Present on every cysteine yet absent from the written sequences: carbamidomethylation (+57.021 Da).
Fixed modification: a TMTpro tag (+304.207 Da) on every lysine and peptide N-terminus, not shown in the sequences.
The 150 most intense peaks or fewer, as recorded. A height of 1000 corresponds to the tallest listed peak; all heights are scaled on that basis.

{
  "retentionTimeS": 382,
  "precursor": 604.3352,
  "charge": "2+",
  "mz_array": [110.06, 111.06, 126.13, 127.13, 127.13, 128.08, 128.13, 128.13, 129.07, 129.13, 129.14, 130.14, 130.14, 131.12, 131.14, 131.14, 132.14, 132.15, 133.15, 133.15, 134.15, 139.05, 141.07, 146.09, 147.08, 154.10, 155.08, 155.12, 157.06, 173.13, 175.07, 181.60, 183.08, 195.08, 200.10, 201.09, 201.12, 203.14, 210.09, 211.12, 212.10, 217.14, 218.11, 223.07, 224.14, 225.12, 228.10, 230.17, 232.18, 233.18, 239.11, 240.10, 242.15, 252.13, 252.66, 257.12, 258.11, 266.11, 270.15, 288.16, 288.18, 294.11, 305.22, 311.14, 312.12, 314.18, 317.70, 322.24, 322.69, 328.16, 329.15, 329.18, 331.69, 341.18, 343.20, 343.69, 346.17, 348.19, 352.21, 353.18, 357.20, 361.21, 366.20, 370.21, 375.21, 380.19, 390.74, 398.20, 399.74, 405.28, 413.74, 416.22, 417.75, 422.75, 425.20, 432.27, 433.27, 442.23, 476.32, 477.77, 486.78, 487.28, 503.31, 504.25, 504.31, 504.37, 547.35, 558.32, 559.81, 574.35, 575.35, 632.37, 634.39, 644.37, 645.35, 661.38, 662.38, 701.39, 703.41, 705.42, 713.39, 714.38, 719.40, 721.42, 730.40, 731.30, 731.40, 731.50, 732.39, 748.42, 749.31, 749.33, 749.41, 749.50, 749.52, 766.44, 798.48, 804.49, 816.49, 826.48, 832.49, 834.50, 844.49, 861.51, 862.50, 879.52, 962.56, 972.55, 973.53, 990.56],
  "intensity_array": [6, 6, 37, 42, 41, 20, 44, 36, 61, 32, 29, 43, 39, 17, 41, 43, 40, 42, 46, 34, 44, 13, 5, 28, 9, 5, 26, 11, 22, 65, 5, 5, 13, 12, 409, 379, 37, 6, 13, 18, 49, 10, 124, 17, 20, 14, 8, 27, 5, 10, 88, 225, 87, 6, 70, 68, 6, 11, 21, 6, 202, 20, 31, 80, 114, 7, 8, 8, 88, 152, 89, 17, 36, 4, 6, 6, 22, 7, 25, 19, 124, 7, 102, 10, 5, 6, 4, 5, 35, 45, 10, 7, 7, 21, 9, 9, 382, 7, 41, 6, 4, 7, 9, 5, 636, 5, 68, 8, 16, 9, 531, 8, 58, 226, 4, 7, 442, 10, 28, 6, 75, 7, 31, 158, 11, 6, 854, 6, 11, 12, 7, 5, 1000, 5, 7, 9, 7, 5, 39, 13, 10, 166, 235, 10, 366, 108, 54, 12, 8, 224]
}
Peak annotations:
  126.13 tag reporter
  127.13 tag reporter
  127.13 tag reporter
  128.13 tag reporter
  128.13 tag reporter
  129.13 tag reporter
  129.14 tag reporter
  130.14 tag reporter
  130.14 tag reporter
  131.14 tag reporter
  131.14 tag reporter
  132.14 tag reporter
  132.15 tag reporter
  133.15 tag reporter
  133.15 tag reporter
  134.15 tag reporter
  147.08 internal SS-CO
  157.06 internal SS-H2O
  173.13 internal SL-CO
  175.07 internal SS
  200.10 y2-H2O
  201.09 y2-NH3
  201.12 internal SL
  218.11 y2
  242.15 internal LQ
  257.12 internal QQ
  270.15 internal SSL-H2O
  288.16 internal SSL
  305.22 intact tag
  328.16 y3-H2O
  329.15 y3-NH3
  329.18 internal SLQ
  346.17 y3
  370.21 internal LQQ
  405.28 a1
  416.22 internal SSLQ
  433.27 b1
  442.23 y4-NH3
  476.32 a2
  487.28 b2-NH3
  504.31 b2
  547.35 a3
  558.32 b3-NH3
  575.35 b3
  634.39 a4
  644.37 b4-H2O
  645.35 b4-NH3
  662.38 b4
  721.42 a5
  731.40 b5-H2O
  732.39 b5-NH3
  749.41 b5
  834.50 a6
  844.49 b6-H2O
  862.50 b6
  962.56 a7
  972.55 b7-H2O
  973.53 b7-NH3
  990.56 b7
Suggested sequence: QAASSLQQA (prob. 0.99)
Mods: only the fixed ones
Theoretical neutral mass: 1206.6529 Da
Matched intensity: 77%
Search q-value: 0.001
Protein match: Stress-70 protein, mitochondrial (Hspa9, P38647)
Location: 635-643
Species: Mus musculus
Neutral mass: 1206.656 Da
Peptide ends: one end was not made by the enzyme
Order not shown by the fragments: Q8-A9

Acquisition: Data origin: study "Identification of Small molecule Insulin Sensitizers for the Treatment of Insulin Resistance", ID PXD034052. Organism: Mus musculus. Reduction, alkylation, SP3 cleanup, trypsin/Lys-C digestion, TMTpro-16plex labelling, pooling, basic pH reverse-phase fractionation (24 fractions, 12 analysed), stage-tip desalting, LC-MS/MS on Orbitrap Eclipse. Proteins were proteolysed with trypsin. MS2 spectra: HCD, acquired on Orbitrap Eclipse.